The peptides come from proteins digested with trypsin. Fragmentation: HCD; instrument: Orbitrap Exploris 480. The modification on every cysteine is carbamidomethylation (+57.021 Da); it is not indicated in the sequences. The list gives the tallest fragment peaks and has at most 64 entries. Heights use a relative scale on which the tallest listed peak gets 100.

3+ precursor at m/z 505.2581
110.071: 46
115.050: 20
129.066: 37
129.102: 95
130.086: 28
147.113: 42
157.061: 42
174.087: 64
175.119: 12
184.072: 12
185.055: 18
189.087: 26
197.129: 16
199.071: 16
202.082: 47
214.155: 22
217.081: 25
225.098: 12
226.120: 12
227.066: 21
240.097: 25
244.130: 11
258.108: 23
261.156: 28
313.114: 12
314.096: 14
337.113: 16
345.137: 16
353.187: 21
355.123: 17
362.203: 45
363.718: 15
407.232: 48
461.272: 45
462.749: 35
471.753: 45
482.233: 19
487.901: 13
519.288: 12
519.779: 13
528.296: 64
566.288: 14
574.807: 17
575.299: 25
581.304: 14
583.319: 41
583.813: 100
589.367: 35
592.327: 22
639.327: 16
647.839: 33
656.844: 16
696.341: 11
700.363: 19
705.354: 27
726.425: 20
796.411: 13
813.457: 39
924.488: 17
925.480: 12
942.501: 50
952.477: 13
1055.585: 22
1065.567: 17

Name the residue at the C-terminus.
The residue is lysine (K).

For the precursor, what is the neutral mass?
M = (m/z − 1.00728) × 3 = 1512.752 Da.

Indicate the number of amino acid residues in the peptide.
It has 13 residues.

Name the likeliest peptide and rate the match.
- NSEQIESHKVTNK | confident, 99%

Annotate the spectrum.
{"imm H": 110.071, "y1-H2O": 129.102, "y1-NH3": 130.086, "y1": 147.113, "a2": 174.087, "b2-H2O": 184.072, "b2-NH3": 185.055, "int(SE-CO)": 189.087, "int(SE-H2O)": 199.071, "b2": 202.082, "int(SE)": 217.081, "int(SH)": 225.098, "int(EQ-H2O)": 240.097, "y2-NH3": 244.130, "int(EQ)": 258.108, "y2": 261.156, "b3-H2O": 313.114, "b3-NH3": 314.096, "y3": 362.203, "y6++": 363.718, "y7++": 407.232, "y4": 461.272, "y8-H2O++": 462.749, "y8++": 471.753, "int(ESHK)": 482.233, "y9-H2O++": 519.288, "y9-NH3++": 519.779, "y9++": 528.296, "y10-H2O++": 583.319, "y10-NH3++": 583.813, "y5": 589.367, "y10++": 592.327, "y11-H2O++": 647.839, "y11++": 656.844, "y12++": 700.363, "y6": 726.425, "y7": 813.457, "y8-H2O": 924.488, "y8-NH3": 925.480, "y8": 942.501, "y9": 1055.585}

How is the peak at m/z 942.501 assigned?
The ion y8 gives the peak at m/z 942.501; it corresponds to the last 8 residues (ESHKVTNK), charge 1+.

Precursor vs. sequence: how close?
m/z calculated: 505.2584. Resulting error: -0.5 ppm.